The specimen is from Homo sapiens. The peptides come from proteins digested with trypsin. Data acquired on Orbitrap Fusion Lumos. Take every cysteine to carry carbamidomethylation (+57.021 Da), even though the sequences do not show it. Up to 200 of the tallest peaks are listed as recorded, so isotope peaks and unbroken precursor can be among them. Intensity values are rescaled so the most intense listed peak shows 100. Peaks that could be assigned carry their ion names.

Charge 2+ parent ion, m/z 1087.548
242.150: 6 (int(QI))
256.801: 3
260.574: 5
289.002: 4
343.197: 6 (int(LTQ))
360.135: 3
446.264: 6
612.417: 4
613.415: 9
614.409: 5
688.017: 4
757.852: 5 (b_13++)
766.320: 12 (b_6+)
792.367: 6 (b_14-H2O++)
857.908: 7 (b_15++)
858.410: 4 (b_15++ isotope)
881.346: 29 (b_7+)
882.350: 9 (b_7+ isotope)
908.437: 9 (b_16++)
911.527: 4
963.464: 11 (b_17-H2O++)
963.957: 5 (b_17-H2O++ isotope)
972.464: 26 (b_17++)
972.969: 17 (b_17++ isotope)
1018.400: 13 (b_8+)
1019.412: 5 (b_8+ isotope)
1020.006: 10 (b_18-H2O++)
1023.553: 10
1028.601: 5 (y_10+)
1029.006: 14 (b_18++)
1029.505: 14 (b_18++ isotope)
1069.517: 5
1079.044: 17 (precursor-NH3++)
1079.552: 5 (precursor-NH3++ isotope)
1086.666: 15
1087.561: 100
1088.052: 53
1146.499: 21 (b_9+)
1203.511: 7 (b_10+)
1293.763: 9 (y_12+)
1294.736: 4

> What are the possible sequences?
1) TMDRFDDHKGPTISLTQIV [near certain, 99%]

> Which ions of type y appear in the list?
y10 and y12.